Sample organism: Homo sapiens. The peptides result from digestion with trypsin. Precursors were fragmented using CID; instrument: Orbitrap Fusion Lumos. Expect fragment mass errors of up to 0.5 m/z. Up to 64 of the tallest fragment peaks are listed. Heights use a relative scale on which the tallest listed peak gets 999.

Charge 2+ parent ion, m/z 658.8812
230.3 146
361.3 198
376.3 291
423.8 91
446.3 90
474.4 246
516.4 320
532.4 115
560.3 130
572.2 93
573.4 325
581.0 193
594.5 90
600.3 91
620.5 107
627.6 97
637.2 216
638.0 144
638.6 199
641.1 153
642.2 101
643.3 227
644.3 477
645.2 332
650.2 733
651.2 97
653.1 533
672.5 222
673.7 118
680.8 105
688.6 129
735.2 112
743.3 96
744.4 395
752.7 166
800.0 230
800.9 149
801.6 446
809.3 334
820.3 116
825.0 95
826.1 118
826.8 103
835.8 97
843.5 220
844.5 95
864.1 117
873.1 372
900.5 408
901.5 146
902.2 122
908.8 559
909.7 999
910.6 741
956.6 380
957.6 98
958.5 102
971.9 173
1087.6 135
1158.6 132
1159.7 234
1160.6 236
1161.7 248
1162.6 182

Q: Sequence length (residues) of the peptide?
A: Peptide length = 10 residues.

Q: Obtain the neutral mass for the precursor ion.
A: By the relation M = (m/z − 1.00728) × 2, M is 1315.748 Da.

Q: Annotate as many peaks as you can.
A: 361.3 b1, 446.3 a2, 474.4 b2, 516.4 y5, 573.4 b3, 650.2 p-H2O 2+, 672.5 b4, 673.7 b4 iso1, 744.4 y7, 801.6 b5, 843.5 y8, 844.5 y8 iso1, 900.5 b6, 901.5 b6 iso1, 956.6 y9, 957.6 y9 iso1

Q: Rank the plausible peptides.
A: [TMT6plex]-MLVVEVANGR (99%)

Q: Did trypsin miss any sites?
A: No site was missed.

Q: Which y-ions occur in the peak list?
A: y5, y7, y8 and y9.

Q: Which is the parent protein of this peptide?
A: tRNA-splicing endonuclease subunit Sen34 (TSEN34, Q9BSV6), residues 1 to 10.

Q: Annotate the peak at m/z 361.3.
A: The peak at m/z 361.3 is assigned to b1, which represents the first residue (M), charge 1+.